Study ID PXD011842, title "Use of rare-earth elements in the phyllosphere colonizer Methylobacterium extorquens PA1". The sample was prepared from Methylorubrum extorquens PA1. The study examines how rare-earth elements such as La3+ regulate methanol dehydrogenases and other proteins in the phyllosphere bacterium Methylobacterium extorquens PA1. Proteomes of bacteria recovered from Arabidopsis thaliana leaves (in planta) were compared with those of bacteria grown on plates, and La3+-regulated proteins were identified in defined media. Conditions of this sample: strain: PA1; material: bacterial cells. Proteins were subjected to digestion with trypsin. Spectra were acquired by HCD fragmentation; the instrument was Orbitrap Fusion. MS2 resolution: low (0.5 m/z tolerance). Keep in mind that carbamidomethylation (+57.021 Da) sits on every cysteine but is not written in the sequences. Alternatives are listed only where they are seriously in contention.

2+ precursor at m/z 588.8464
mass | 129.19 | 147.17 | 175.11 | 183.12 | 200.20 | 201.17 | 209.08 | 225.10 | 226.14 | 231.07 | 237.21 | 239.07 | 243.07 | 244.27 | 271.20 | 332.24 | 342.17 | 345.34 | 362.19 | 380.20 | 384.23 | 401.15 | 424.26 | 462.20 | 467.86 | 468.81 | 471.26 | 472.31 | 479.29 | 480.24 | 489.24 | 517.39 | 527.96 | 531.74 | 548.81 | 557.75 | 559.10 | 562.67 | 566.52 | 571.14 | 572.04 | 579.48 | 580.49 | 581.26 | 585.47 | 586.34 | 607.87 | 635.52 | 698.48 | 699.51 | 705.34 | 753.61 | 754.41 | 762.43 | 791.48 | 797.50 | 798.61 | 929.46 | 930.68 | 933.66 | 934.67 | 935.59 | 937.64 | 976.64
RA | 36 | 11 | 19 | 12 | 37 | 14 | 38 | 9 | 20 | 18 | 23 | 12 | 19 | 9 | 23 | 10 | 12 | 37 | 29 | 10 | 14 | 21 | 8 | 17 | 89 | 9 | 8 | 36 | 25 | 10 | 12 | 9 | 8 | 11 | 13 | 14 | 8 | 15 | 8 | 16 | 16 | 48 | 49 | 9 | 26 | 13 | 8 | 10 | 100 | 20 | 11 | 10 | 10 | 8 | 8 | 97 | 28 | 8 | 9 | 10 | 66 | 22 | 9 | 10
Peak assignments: y1 +R at 175.11; y3 +PE at 401.15; y4 +A at 472.31; y5 +L at 585.47; y6 +L at 698.48; y7 +V at 797.50; y8 +H at 934.67; y8²⁺ at 467.86; b2 +NK at 243.07; b3 +H at 380.20; b4 +V at 479.29; b6 +LL at 705.34; y3-NH3 at 384.23; b2-H2O at 225.10; b2-NH3 at 226.14; b3-H2O at 362.19; b4-NH3 at 462.20; precursor-H2O²⁺ at 579.48; b4 isotope at 480.24; y5 isotope at 586.34; y6 isotope at 699.51; y7 isotope at 798.61; y8 isotope at 935.59
Potential peptides:
1. NKHVLLAPER, almost certain, 99%
Chemical formula: C52H89N17O14